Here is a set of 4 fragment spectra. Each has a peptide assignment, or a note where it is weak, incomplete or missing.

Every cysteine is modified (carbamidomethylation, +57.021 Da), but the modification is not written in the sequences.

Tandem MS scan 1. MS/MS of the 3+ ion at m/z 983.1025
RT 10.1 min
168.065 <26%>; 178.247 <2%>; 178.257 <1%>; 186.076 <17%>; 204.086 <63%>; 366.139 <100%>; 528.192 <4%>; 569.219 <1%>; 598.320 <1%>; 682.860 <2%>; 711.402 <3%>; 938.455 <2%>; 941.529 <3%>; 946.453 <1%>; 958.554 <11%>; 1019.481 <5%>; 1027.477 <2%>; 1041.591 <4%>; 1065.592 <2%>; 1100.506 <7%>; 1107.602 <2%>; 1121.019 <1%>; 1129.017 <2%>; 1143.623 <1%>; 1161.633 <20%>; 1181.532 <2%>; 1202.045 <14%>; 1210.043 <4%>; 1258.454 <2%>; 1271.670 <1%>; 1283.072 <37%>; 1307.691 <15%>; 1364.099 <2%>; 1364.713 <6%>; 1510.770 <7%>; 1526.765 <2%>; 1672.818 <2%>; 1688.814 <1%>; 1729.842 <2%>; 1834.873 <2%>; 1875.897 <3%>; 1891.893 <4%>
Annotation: 598.32 b6 | 711.40 b7 | 168.07 HexNAc-2H2O | 186.08 HexNAc-H2O | 204.09 HexNAc | 366.14 HexHexNAc | 528.19 Hex2HexNAc | 682.86 Y2(2+) | 958.55 Y0 | 1161.63 Y1 | 1364.71 Y2 | 1526.77 Y3 | 1688.81 Y4
Leading candidate: TPLTANITK carrying about 1988 Da of N-glycan of unsettled composition, taking the precursor as the M+1 isotope peak - 90%

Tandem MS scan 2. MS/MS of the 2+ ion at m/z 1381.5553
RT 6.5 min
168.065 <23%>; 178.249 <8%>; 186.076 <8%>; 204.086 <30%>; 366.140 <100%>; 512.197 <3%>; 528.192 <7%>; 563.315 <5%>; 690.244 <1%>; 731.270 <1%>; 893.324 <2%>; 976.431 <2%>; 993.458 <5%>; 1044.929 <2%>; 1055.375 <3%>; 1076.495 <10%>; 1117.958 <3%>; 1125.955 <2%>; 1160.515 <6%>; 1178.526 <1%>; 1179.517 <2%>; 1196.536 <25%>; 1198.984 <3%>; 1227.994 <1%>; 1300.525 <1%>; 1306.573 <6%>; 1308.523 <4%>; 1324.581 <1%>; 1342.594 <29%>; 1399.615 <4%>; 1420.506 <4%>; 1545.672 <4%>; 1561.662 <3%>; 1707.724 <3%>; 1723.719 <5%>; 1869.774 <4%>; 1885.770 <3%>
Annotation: nothing assigned
Leading candidate: no peptide assigned

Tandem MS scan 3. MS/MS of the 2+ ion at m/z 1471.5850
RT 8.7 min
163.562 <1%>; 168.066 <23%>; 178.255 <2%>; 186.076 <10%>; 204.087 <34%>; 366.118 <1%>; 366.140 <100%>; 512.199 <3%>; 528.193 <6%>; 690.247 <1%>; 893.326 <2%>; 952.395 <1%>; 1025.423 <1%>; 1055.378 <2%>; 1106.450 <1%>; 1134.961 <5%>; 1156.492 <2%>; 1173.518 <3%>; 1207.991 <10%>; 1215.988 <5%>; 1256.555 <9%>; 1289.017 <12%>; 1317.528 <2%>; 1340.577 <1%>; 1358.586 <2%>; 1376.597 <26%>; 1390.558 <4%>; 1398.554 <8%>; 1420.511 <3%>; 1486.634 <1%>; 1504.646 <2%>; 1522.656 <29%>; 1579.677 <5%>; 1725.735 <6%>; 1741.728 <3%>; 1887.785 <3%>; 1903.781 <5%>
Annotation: nothing assigned
Leading candidate: none found

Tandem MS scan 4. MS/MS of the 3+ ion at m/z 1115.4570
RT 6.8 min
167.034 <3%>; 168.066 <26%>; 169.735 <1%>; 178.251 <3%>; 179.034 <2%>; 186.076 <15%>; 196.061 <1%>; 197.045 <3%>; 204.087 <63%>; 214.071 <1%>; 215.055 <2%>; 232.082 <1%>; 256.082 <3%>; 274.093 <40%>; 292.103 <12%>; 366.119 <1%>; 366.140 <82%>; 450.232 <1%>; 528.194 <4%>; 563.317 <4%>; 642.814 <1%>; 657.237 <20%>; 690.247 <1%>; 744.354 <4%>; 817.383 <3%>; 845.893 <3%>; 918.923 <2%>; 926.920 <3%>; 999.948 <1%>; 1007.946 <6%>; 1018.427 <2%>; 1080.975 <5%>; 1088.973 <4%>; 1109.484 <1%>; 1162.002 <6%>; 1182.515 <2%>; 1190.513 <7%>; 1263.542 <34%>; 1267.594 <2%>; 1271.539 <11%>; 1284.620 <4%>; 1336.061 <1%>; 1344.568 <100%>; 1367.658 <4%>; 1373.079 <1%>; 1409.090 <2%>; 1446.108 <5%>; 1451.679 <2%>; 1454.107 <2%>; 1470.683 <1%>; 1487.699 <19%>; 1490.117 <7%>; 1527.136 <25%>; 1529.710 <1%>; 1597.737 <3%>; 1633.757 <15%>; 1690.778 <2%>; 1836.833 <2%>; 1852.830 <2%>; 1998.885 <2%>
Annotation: 450.23 y4 | 563.32 y5 | 817.38 b7-H2O | 168.07 HexNAc-2H2O | 186.08 HexNAc-H2O | 204.09 HexNAc | 274.09 NeuAc-H2O | 292.10 NeuAc | 366.14 HexHexNAc | 528.19 Hex2HexNAc | 642.81 Y0(2+) | 657.24 HexHexNAcNeuAc | 744.35 Y1(2+) | 845.89 Y2(2+) | 918.92 Y2+Fuc(2+) | 926.92 Y3(2+) | 1007.95 Y4(2+) | 1088.97 Y5(2+) | 1284.62 Y0 | 1487.70 Y1 | 1633.76 Y1+Fuc | 1690.78 Y2 | 1836.83 Y2+Fuc | 1852.83 Y3
Leading candidate: YKN[Glycan:HexNAc4Hex5Fuc1NeuAc1]NSDISSTR - 90%

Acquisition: The sample was sourced from Homo sapiens. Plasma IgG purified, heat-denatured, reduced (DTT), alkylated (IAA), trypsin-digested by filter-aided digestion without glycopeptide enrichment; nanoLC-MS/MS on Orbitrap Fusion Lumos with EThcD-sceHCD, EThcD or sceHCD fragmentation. Digestion protease: trypsin. The measurements used Orbitrap Fusion Lumos as the mass spectrometer and HCD for fragmentation.